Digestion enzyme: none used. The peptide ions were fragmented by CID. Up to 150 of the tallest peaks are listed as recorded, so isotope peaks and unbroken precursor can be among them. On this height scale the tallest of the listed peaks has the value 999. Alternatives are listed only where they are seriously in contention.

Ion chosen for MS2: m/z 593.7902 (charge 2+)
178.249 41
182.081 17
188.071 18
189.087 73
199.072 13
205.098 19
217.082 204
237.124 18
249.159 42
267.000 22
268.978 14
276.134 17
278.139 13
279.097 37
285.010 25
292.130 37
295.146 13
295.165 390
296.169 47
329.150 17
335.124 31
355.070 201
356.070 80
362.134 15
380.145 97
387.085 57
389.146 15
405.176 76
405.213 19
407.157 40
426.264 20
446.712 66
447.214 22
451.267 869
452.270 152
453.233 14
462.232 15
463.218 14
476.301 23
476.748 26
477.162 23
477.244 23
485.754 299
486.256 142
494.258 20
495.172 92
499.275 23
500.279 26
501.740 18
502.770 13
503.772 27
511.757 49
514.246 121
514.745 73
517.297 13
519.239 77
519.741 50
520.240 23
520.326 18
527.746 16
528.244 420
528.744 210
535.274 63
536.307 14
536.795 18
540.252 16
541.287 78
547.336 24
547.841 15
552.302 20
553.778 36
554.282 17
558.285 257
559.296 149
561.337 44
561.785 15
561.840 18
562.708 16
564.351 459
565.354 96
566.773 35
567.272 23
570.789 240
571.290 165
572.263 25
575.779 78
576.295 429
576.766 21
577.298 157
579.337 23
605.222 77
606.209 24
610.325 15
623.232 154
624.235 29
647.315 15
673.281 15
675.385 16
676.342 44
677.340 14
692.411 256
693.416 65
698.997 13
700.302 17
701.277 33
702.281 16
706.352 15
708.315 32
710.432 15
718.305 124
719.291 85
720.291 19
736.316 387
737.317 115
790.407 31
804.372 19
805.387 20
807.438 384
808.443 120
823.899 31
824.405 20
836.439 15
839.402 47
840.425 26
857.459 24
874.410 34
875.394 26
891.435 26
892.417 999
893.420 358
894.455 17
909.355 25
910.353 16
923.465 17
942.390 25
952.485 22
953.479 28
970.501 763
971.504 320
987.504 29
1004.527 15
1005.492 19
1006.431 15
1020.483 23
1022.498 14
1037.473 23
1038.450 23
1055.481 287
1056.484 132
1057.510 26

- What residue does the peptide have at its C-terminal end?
  L/I = leucine or isoleucine.

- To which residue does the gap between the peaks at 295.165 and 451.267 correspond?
  The distance between the peaks is 156.102, which fits the residue mass of arginine (R), 156.101.

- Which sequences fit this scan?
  {"SEYDQIRYI": 0.99}

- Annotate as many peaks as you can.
  295.165 is y2+ | 451.267 is y3+ | 564.351 is y4+ | 692.411 is y5+ | 807.438 is y6+ | 970.501 is y7+ | 485.754 is y7++ | 217.082 is b2+ | 380.145 is b3+ | 495.172 is b4+ | 623.232 is b5+ | 736.316 is b6+ | 892.417 is b7+ | 446.712 is b7++ | 1055.481 is b8+ | 528.244 is b8++ | 675.385 is y5-NH3+ | 790.407 is y6-NH3+ | 952.485 is y7-H2O+ | 953.479 is y7-NH3+ | 476.748 is y7-H2O++ | 477.244 is y7-NH3++ | 199.072 is b2-H2O+ | 362.134 is b3-H2O+ | 477.162 is b4-H2O+ | 605.222 is b5-H2O+ | 606.209 is b5-NH3+ | 718.305 is b6-H2O+ | 719.291 is b6-NH3+ | 874.410 is b7-H2O+ | 875.394 is b7-NH3+ | 1037.473 is b8-H2O+ | 1038.450 is b8-NH3+ | 519.239 is b8-H2O++ | 189.087 is a2+ | 279.097 is YD internal | 407.157 is YDQ internal | 520.240 is YDQI internal | 296.169 is y2+ 13C | 447.214 is b7++ 13C | 452.270 is y3+ 13C | 486.256 is y7++ 13C | 519.741 is b8-H2O++ 13C | 528.744 is b8++ 13C | 565.354 is y4+ 13C | 624.235 is b5+ 13C | 693.416 is y5+ 13C | 720.291 is b6-NH3+ 13C | 737.317 is b6+ 13C | 808.443 is y6+ 13C | 893.420 is b7+ 13C | 971.504 is y7+ 13C | 1056.484 is b8+ 13C

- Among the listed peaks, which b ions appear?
  b2, b3, b4, b5, b6, b7 and b8.

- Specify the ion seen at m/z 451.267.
  m/z: 451.267 | Ion: y3+ | Description: the last 3 residues (RYI), charge 1+

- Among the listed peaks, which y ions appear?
  y2, y3, y4, y5, y6 and y7.

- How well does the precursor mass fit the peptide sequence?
  The calculated m/z comes out at 593.7906, for an error of -0.6 ppm.